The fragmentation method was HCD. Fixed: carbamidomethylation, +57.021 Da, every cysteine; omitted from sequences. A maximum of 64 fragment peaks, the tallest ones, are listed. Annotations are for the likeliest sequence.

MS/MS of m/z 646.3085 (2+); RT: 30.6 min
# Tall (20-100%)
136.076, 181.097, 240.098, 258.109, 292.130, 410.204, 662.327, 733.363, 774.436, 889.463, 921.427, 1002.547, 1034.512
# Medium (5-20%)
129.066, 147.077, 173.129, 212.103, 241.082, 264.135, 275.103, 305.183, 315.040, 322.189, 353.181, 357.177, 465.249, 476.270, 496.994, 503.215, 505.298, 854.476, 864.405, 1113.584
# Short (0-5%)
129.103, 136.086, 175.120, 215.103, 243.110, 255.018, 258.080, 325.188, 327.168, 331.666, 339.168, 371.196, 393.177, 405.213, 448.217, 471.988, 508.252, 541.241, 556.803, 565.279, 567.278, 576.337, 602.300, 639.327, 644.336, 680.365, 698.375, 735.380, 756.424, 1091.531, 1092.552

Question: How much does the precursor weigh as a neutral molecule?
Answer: 1290.602 Da, obtained as 2 × (m/z − 1.00728).

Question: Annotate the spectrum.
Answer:
175.12	y1 +R
322.19	y2 +F
508.25	y4 +GE
565.28	y5 +G
662.33	y6 +P
331.67	y6^2
733.36	y7 +A
864.41	y8 +M
921.43	y9 +G
1034.51	y10 +L
258.11	b2 +EQ
371.20	b3 +L
240.10	b2-H2O
241.08	b2-NH3
353.18	b3-H2O
410.20	b4-H2O
541.24	b5-H2O
212.10	PGG internal

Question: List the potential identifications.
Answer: EQLGMAPGGEFR (near certain, 99%)

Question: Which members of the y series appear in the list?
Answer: y1, y2, y4, y5, y6, y7, y8, y9 and y10.